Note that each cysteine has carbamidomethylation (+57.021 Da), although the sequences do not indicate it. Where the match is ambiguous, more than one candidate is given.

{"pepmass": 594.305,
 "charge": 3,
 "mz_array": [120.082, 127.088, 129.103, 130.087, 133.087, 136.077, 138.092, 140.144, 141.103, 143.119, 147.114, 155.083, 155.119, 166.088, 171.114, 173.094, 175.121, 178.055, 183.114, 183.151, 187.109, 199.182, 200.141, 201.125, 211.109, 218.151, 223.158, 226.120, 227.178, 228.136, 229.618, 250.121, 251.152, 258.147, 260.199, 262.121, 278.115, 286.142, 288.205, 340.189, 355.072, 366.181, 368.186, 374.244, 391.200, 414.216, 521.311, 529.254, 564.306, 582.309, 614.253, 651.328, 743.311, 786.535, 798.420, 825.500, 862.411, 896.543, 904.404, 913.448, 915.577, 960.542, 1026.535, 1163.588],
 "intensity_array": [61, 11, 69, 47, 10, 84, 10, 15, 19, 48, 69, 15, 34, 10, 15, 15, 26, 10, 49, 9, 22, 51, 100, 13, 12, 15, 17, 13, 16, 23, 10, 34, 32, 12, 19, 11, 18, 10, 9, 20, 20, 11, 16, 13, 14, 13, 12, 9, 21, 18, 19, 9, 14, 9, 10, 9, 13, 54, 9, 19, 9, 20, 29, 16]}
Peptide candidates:
1. NLNYLHLDYNFNLK [0.99]
PTMs: none
Elemental formula: C83H121N21O23
Calculated monoisotopic mass: 1779.8944 Da
Bond coverage: 9 of 13
Measured neutral mass: 1779.893 Da
Stretches of unproven order: N1-L2, N3-L5, Y9-N10
Ion assignments: imm. F (120.082), y1-H2O (129.103), y1-NH3 (130.087), imm. Y (136.077), y1 (147.114), a2 (200.141), b2-NH3 (211.109), b2 (228.136), y2 (260.199), HLD internal (366.181), y3 (374.244), y6-NH3(2+) (391.200), YLH internal (414.216), y4 (521.311), y6 (798.420), y7 (913.448), y8 (1026.535), y9 (1163.588)

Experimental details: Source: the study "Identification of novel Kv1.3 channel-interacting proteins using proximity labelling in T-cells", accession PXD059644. The specimen is from Homo sapiens. Conditions of this sample: strain: Jurkat clone E6-1; material: cells; medium: RPMI-1640 with 10% FBS. The protease used was trypsin. Data were collected on Q Exactive. Charge deconvolution was applied to those fragments whose charge was readable.